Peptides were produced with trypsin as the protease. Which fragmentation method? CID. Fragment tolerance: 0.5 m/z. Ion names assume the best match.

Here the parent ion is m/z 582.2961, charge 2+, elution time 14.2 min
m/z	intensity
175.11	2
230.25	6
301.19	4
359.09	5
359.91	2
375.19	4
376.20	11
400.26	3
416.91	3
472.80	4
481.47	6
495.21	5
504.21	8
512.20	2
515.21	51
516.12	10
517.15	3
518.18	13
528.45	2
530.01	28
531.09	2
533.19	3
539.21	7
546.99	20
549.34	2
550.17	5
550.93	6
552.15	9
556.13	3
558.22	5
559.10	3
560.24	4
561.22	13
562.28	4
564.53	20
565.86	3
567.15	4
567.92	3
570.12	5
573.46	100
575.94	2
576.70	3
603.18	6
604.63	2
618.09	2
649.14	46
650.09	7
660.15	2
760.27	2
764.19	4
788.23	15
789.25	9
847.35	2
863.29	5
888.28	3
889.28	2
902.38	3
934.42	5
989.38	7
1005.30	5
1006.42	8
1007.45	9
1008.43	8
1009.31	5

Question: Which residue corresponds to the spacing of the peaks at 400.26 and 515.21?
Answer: The match is aspartate (D): gap 114.95, residue mass 115.03.

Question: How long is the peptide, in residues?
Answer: Residue count: 9.

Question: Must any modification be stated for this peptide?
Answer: Yes, specifically a TMT 6/10/11-plex tag on the N-terminus.

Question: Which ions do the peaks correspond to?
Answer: 175.11 (y1) | 376.20 (y3) | 649.14 (y6) | 764.19 (y7) | 863.29 (y8) | 301.19 (b1) | 400.26 (b2) | 515.21 (b3) | 788.23 (b6) | 902.38 (b7) | 989.38 (b8) | 359.09 (y3-NH3) | 573.46 (precursor-H2O(2+)) | 516.12 (b3+i) | 650.09 (y6+i) | 789.25 (b6+i)

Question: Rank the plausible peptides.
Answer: (tmt)-AVDSGENSR
Posterior probability: 99%

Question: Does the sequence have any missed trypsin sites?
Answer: None were missed.

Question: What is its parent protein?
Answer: E3 ubiquitin-protein ligase TRIM37 (Trim37, Q6PCX9), residues 776 to 784.

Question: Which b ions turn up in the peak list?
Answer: b1, b2, b3, b6, b7 and b8.

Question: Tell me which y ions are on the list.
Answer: y1, y3, y6, y7 and y8.